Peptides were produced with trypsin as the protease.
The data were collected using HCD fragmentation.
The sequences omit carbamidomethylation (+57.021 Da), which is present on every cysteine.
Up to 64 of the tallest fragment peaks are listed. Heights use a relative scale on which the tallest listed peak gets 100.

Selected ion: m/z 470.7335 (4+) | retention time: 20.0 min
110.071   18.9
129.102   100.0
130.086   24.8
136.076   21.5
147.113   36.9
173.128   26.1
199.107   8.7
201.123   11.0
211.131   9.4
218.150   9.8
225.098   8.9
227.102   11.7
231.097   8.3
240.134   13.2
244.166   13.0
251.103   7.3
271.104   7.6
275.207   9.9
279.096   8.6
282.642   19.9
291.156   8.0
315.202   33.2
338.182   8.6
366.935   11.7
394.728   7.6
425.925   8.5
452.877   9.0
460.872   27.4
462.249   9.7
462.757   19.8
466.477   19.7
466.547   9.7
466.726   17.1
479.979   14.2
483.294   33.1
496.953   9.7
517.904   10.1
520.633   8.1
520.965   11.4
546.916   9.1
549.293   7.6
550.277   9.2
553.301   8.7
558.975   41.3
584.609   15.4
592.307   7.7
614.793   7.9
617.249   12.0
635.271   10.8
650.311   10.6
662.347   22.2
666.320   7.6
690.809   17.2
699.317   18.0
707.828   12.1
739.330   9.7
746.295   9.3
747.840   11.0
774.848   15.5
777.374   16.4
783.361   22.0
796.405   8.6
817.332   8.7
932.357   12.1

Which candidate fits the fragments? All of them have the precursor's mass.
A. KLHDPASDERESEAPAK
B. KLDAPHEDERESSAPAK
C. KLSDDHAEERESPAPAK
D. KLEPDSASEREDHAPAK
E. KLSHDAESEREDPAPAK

Answer: E
The number of matched b and y ions is 7 for A, 7 for B, 11 for C, 7 for D and 16 for E.

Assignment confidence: 99%
What each peak is: 129.102 y1-H2O; 147.113 y1; 315.202 y3; 483.294 y5; 130.086 y1-NH3; 783.361 b14^2; 282.642 b5-NH3^2; 466.477 precursor-NH3^4; 110.071 imm(H); 699.317 b12^2; 690.809 b12-NH3^2; 466.726 precursor-NH3^4 M+1; 774.848 b14-NH3^2; 584.609 y16^3; 240.134 APA internal; 707.828 y13^2; 201.123 y2-NH3; 747.840 b13^2; 650.311 y12^2; 517.904 y14^3; 218.150 y2; 739.330 b13-NH3^2; 466.547 b12^3; 550.277 y10^2; 546.916 y15^3; 338.182 LSH internal; 291.156 b5^2; 614.793 y11^2